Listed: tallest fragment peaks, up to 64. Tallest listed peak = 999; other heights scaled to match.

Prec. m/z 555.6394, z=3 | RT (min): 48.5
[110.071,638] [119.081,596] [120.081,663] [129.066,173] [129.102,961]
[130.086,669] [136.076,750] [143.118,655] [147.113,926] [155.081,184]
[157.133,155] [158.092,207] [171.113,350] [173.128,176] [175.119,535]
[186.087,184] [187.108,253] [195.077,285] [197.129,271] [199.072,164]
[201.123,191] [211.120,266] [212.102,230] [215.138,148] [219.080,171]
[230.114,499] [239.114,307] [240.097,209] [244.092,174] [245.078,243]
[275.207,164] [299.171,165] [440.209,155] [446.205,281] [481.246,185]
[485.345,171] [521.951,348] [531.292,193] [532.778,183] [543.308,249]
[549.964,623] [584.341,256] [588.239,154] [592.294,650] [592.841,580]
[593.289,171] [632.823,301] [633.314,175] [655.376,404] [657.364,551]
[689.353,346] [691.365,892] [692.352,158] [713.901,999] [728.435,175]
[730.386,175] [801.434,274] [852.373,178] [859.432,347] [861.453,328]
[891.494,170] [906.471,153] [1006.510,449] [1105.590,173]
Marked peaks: no ion series assigned
Leading candidate: unassigned
Measured neutral mass: 1663.896 Da

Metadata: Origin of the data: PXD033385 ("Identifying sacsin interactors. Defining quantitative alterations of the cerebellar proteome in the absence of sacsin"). Organisms in this study: Homo sapiens and Mus musculus. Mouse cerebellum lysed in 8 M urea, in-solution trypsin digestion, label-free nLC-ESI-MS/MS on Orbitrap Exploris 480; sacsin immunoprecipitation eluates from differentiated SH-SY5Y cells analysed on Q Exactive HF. The sample: strain: C57BL/6; material: cerebellum; genotype: wild type; extract: whole tissue lysate (8 M urea); method: Orbitrap Exploris 480. Proteins were digested with trypsin. Acquired with HCD fragmentation.